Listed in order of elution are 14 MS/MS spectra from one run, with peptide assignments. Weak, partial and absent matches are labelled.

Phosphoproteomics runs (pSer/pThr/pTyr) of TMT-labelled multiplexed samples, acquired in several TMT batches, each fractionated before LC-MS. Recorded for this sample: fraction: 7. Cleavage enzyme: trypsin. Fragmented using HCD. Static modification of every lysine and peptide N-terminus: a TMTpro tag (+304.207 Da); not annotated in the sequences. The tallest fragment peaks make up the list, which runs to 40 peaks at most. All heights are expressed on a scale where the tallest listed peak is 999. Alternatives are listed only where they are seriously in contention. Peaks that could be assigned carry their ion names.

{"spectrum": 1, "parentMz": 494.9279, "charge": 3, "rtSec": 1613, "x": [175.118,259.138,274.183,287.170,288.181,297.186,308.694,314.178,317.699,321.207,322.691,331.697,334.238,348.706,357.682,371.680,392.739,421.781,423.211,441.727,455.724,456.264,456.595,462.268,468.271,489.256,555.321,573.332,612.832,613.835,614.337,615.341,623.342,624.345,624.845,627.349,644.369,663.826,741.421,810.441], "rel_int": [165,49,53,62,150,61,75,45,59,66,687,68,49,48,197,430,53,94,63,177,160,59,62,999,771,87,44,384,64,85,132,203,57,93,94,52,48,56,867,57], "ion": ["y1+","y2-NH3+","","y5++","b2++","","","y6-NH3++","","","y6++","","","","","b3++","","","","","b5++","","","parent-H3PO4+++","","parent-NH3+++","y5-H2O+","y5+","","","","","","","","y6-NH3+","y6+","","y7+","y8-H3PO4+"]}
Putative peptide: NRS[+79.9663]PAPTVTR 99%
Precursor error: -3.9 ppm
Share of listed intensity explained: 61%
Precursor neutral mass: 1481.762 Da

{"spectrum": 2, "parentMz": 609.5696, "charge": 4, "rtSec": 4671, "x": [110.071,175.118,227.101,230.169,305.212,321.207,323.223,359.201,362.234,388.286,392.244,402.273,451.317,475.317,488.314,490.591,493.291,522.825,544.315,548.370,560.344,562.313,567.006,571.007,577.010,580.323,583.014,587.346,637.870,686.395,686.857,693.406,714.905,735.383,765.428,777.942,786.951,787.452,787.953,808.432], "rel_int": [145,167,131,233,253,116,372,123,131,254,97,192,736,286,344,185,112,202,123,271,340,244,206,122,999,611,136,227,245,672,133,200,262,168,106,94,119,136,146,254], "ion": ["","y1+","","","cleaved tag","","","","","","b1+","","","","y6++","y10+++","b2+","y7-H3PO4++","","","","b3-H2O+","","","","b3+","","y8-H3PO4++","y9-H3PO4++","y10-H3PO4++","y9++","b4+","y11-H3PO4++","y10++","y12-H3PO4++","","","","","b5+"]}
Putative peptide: STSIDTGPTES[+79.9663]PASLKR 95%
Precursor error: -4.5 ppm
Share of listed intensity explained: 45%
Precursor neutral mass: 2434.249 Da

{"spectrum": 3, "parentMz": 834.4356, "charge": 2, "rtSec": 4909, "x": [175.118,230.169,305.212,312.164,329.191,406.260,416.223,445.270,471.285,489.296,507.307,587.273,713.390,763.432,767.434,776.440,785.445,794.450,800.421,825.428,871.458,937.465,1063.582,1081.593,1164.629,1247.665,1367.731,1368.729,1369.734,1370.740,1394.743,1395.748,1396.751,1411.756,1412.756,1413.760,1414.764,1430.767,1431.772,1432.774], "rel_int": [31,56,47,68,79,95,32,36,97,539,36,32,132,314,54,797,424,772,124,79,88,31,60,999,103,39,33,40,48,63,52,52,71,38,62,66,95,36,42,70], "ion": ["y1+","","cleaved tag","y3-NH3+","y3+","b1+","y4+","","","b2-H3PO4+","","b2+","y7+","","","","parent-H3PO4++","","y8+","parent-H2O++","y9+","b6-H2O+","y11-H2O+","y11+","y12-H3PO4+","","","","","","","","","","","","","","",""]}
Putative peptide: TT[+79.9663]PLASPSLSPGR 99%
Precursor error: -3.0 ppm
Share of listed intensity explained: 50%
Precursor neutral mass: 1666.857 Da

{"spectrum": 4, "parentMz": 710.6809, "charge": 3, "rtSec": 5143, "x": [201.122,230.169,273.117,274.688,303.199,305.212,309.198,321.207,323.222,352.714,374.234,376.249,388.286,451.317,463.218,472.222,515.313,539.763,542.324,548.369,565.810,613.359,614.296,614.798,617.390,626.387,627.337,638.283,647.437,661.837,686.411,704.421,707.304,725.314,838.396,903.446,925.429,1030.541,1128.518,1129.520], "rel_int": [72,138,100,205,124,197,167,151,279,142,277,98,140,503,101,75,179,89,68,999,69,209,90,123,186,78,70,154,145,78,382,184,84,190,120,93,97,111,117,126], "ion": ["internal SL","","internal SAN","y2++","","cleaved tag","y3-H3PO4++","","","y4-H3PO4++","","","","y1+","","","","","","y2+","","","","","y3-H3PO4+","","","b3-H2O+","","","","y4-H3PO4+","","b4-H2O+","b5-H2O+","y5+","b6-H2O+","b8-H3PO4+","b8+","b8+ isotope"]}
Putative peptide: S[+79.9663]PSSLSANVTSS[+79.9663]PK 95%
Precursor error: -4.5 ppm
Share of listed intensity explained: 55%
Precursor neutral mass: 2129.021 Da

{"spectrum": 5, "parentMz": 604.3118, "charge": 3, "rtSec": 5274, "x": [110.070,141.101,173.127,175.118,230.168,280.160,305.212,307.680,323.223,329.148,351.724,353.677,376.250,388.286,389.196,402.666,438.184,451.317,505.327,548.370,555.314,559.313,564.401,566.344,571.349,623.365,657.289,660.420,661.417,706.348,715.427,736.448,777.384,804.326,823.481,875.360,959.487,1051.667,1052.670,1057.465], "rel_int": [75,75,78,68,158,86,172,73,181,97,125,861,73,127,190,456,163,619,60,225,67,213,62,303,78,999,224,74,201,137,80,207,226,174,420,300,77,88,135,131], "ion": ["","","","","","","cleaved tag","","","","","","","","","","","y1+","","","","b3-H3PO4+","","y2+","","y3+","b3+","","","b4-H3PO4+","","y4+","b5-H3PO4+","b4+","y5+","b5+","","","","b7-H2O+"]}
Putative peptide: S[+79.9663]QGM[+15.9949]ALSLGDK 98%
Precursor error: -3.2 ppm
Share of listed intensity explained: 51%
Precursor neutral mass: 1809.914 Da

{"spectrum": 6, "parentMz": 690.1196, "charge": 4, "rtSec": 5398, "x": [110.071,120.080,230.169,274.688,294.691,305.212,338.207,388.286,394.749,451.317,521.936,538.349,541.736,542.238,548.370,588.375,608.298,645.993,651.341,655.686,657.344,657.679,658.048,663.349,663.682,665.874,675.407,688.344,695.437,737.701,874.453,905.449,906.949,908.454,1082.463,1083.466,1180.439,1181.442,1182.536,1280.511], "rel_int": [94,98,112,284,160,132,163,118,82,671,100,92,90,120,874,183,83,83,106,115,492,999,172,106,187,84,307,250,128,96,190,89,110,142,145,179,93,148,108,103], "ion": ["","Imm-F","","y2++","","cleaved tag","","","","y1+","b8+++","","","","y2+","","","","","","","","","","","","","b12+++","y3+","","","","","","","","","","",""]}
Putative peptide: SRSVDKS[+79.9663]DEELQFPK 20% / S[+79.9663]RSVDKSDEELQFPK 15% / SRS[+79.9663]VDKSDEELQFPK 10%
The doubt is over which residue is modified.
Precursor neutral mass: 2756.449 Da

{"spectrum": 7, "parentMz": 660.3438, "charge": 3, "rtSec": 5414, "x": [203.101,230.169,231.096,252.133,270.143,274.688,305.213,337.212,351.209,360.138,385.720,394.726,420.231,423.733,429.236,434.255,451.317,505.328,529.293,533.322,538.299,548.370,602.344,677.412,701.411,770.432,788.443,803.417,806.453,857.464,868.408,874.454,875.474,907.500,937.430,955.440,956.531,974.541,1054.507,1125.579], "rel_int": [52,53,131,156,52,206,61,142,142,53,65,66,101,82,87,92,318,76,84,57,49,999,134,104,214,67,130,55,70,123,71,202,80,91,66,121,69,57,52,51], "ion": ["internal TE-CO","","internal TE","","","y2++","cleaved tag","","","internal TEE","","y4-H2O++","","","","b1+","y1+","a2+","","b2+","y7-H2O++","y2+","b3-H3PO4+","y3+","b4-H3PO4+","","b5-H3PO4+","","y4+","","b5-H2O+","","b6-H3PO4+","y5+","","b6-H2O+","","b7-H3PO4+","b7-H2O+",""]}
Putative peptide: EVS[+79.9663]VSSVTEEPK 98%
Precursor error: -3.1 ppm
Share of listed intensity explained: 67%
Precursor neutral mass: 1978.010 Da

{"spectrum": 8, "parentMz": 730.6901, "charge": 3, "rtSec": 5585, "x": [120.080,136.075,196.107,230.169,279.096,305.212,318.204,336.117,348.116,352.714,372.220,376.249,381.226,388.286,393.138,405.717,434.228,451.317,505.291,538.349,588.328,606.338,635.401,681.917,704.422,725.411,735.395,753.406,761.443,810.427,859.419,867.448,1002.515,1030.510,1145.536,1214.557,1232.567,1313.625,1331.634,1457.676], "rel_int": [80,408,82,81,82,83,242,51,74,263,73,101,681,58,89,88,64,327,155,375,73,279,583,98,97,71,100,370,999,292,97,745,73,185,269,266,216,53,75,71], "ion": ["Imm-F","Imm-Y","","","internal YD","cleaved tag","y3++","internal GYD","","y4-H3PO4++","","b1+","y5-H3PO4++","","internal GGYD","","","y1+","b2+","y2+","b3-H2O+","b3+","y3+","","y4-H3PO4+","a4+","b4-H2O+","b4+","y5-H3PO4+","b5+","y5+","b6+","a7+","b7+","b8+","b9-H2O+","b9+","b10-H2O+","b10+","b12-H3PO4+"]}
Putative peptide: AETFGGYDSVGS[+79.9663]PSK 99%
Precursor error: -2.5 ppm
Share of listed intensity explained: 93%
Precursor neutral mass: 2189.048 Da

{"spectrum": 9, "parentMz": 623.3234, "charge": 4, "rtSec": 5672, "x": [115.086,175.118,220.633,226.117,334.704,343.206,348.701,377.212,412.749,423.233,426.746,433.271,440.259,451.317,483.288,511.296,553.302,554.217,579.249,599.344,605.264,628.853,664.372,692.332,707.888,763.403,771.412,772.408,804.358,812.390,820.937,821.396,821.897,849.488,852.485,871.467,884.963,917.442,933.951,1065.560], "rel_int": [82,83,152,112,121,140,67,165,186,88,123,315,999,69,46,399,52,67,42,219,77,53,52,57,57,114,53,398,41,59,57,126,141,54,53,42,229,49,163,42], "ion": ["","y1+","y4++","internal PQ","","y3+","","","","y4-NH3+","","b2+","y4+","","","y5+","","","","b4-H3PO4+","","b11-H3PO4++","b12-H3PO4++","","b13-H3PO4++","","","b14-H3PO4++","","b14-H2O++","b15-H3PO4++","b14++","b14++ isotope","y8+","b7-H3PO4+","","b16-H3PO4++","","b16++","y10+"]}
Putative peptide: GAPS[+79.9663]PGVLGPHASEPQLAPPAR 95%
Precursor error: -4.3 ppm
Share of listed intensity explained: 73%
Precursor neutral mass: 2489.264 Da

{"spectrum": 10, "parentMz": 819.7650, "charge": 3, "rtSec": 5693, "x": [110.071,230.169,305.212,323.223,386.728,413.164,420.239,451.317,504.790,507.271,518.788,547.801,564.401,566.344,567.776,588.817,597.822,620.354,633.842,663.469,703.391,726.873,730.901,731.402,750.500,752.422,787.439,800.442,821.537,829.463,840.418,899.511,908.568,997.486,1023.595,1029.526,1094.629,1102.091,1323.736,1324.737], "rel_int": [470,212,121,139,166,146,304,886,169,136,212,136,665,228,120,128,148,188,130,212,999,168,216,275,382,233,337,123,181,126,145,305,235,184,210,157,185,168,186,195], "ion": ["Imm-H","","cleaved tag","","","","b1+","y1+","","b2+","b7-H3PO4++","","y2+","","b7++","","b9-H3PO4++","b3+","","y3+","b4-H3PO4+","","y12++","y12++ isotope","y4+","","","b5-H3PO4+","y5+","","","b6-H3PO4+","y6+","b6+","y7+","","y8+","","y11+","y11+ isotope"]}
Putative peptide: DSLT[+79.9663]PVHGTAADSASVLK 99%
Precursor error: -3.1 ppm
Share of listed intensity explained: 72%
Precursor neutral mass: 2456.273 Da

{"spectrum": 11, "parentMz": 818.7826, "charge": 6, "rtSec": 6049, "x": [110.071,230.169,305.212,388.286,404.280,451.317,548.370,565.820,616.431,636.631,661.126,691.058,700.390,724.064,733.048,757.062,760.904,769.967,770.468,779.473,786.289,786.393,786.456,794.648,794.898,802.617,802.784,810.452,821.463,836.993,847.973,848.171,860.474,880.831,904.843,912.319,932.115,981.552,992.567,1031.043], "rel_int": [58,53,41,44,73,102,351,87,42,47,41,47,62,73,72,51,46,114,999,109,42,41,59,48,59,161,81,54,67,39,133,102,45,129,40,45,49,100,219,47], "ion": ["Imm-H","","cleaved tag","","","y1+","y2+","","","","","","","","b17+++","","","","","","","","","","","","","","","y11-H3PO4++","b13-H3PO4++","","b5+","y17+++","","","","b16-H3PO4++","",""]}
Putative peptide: LNQEALQTGRPLS[+79.9663]PIGHAPGPSVKPTSPSKPGS[+79.9663]PK 35% / LNQEALQTGRPLS[+79.9663]PIGHAPGPSVKPTS[+79.9663]PSKPGSPK 10%
The doubt is over which residue is modified.
Precursor neutral mass: 4906.652 Da

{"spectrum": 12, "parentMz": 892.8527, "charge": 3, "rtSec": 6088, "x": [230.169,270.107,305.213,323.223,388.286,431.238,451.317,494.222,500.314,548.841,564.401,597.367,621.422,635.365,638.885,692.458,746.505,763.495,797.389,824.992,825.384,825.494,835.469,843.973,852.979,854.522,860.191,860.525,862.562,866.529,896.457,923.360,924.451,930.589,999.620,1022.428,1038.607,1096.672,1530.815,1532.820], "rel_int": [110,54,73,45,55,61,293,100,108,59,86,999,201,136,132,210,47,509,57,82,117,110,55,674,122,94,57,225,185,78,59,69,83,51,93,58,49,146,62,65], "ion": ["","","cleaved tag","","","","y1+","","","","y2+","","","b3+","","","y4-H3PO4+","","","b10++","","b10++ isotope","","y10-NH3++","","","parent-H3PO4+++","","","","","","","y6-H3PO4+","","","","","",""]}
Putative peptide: TTQPIQSVGKPSS[+79.9663]IIK 50% / TTQPIQSVGKPS[+79.9663]SIIK 10%
The doubt is over which residue is modified.
Precursor neutral mass: 2675.536 Da

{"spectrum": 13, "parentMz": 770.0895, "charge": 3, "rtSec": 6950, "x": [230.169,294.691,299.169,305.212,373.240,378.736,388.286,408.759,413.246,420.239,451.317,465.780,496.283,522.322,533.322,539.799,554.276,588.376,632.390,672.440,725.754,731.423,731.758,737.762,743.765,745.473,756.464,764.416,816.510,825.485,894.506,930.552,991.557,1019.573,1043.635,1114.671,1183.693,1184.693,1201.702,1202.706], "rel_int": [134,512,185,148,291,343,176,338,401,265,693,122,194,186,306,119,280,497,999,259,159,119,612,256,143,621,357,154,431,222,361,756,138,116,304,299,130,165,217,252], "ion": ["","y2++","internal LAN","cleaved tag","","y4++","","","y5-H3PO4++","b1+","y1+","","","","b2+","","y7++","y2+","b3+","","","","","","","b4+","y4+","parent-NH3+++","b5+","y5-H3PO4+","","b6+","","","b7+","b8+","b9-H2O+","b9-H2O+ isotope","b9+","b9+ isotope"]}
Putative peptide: DLVLANLASPSS[+79.9663]PAHK 95%
Precursor error: -0.8 ppm
Share of listed intensity explained: 70%
Precursor neutral mass: 2307.247 Da

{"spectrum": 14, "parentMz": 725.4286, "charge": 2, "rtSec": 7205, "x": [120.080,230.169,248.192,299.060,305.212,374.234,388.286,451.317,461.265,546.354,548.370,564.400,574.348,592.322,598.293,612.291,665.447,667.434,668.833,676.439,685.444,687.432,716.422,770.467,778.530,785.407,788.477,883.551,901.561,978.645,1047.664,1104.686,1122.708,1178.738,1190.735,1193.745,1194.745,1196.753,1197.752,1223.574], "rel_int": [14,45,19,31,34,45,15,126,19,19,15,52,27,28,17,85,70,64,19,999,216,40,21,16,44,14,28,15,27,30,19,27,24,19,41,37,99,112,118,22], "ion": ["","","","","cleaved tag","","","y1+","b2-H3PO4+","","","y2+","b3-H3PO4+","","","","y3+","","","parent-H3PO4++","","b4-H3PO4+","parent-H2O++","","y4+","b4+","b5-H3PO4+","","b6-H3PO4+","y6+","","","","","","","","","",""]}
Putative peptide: S[+79.9663]SLLTLK 30% / S[+79.9663]SIITLK 30% / S[+79.9663]SILTLK 30%
These differ only by I and L, which have the same mass.
Precursor neutral mass: 1448.843 Da